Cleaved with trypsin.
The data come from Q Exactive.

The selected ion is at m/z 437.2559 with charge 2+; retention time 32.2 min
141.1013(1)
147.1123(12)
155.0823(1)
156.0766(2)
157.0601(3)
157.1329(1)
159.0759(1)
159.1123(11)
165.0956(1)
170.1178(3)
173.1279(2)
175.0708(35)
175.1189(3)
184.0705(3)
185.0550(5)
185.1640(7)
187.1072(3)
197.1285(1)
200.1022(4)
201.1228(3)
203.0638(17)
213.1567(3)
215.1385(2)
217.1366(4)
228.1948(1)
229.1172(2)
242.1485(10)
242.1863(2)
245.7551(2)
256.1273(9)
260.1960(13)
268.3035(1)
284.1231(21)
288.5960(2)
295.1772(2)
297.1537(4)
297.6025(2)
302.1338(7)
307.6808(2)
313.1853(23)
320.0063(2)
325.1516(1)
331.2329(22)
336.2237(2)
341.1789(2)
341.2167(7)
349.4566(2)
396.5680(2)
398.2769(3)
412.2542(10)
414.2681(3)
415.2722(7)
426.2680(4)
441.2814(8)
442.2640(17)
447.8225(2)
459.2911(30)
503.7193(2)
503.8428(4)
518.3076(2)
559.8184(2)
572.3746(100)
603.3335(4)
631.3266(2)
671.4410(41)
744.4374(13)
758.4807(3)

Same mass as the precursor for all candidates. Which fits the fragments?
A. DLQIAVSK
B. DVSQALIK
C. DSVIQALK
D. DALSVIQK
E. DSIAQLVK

Candidate C: DSVIQALK.

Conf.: 99%
Peak annotations: 147.1123 = y1, 260.1960 = y2, 331.2329 = y3, 459.2911 = y4, 572.3746 = y5, 671.4410 = y6, 336.2237 = y6^2, 758.4807 = y7, 203.0638 = b2, 302.1338 = b3, 242.1863 = y2-H2O, 441.2814 = y4-H2O, 442.2640 = y4-NH3, 185.0550 = b2-H2O, 284.1231 = b3-H2O, 175.0708 = a2, 159.1123 = int SV-CO, 187.1072 = int SV, 200.1022 = int QA, 242.1485 = int IQ, 313.1853 = int IQA, 341.2167 = int VIQ, 412.2542 = int VIQA, 426.2680 = int IQAL